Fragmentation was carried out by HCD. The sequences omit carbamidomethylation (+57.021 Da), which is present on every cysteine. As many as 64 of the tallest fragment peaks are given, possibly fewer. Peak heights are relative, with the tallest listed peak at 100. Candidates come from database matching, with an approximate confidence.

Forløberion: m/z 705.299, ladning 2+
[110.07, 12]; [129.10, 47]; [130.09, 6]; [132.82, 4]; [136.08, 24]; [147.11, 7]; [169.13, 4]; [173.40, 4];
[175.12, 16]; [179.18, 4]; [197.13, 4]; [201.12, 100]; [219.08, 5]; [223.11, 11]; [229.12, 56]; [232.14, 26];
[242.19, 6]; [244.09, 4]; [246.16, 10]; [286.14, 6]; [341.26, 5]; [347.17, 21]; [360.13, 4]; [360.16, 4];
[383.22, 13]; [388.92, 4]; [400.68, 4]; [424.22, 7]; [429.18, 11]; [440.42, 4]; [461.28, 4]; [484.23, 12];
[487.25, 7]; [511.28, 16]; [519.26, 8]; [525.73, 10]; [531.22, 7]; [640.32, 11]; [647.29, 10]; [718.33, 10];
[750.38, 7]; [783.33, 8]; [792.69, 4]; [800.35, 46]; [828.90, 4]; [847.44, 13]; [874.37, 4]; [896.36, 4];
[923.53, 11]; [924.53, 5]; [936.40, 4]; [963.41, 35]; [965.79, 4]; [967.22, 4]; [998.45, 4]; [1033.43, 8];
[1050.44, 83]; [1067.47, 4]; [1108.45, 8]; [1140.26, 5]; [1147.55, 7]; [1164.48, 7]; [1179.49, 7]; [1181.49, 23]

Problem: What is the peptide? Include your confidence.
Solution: {"DLMSYCEQHAR": "99%"}

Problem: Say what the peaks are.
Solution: 175.12 [y1], 246.16 [y2], 383.22 [y3], 511.28 [y4], 640.32 [y5], 800.35 [y6], 400.68 [y6²⁺], 963.41 [y7], 1050.44 [y8], 525.73 [y8²⁺], 1181.49 [y9], 229.12 [b2], 360.16 [b3], 783.33 [y6-NH3], 1033.43 [y8-NH3], 429.18 [b4-H2O], 201.12 [a2], 219.08 [internal MS], 110.07 [imm H], 136.08 [imm Y]